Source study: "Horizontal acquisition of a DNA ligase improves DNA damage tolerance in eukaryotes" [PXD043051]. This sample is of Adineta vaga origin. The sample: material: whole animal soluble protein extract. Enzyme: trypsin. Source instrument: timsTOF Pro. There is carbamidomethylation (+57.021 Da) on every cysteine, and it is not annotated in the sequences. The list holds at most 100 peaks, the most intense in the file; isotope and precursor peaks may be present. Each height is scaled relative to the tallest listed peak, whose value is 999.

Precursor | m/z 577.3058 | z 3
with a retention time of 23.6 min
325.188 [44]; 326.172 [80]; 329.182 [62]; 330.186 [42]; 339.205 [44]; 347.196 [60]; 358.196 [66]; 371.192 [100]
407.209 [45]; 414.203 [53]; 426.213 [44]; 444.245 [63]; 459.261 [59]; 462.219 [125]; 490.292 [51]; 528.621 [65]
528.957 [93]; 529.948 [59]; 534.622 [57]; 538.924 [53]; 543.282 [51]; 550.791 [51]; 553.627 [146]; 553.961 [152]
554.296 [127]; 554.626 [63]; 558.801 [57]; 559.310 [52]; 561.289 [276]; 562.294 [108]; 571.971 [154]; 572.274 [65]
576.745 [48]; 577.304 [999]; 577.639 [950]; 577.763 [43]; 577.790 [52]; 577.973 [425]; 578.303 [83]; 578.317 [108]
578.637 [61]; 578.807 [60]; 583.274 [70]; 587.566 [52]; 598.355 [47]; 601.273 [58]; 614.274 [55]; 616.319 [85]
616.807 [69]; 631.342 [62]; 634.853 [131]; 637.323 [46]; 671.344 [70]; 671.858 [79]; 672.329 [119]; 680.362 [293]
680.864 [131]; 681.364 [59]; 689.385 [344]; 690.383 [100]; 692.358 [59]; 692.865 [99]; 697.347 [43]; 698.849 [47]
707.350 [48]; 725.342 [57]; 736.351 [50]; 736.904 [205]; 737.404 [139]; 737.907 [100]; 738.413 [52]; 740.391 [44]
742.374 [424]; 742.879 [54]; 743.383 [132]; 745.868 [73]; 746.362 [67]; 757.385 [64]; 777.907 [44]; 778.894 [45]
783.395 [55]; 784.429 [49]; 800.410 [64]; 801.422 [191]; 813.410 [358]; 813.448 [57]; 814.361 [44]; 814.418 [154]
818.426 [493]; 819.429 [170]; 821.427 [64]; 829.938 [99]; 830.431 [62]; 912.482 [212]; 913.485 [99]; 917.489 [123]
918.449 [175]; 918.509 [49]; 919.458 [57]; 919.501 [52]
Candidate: no peptide assigned
Observed mass: 1728.896 Da